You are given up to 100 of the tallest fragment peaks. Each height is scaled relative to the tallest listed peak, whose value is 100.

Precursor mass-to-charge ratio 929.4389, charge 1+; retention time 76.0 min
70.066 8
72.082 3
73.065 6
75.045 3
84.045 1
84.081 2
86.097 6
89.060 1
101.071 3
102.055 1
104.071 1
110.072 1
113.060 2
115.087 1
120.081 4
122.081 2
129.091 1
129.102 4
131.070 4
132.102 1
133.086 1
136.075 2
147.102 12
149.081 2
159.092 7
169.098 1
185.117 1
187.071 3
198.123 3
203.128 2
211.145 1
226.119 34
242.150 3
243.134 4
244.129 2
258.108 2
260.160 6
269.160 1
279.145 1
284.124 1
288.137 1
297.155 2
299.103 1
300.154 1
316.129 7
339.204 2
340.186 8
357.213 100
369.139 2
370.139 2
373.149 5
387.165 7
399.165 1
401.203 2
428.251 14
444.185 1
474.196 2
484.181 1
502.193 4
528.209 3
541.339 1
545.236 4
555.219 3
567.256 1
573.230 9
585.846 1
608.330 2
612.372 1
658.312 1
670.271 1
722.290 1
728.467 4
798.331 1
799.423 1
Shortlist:
1. GEWEAPQI 99%
Modifications: none | Formula: C42H60N10O14 | Theoretical neutral mass: 928.4290 Da | Precursor mass error: +2.8 ppm | Matched intensity: 69% | Bonds covered: 6 of 7 | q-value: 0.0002 | Precursor neutral mass: 928.432 Da | Stretches of unproven order: G1-E2
Fragment ions: immonium P (70.07), immonium E-H2O (84.05), immonium L/I (86.10), immonium Q (101.07), immonium E (102.06), y1 (132.10), immonium W (159.09), int(AP) (169.10), b2 (187.07), int(PQ-CO) (198.12), int(PQ) (226.12), y2-H2O (242.15), y2 (260.16), int(APQ) (297.16), int(EW) (316.13), y3-H2O (339.20), y3 (357.21), b3 (373.15), int(WEA) (387.17), y4 (428.25), a4 (474.20), b4-H2O (484.18), b4 (502.19), a5 (545.24), b5-H2O (555.22), b5 (573.23)

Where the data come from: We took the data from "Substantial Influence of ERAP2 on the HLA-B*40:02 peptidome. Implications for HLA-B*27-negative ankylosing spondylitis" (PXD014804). The sample material stems from Homo sapiens. Conditions of this sample: strain: HMy2.C1R transfected with HLA-B*40:02; material: B lymphoblastoid cells; extract: HLA class I-bound peptides (W6/32 immunoaffinity, acid elution). The peptides under study were measured in the absence of a protease digestion step. Precursors were fragmented using HCD; instrument: Q Exactive.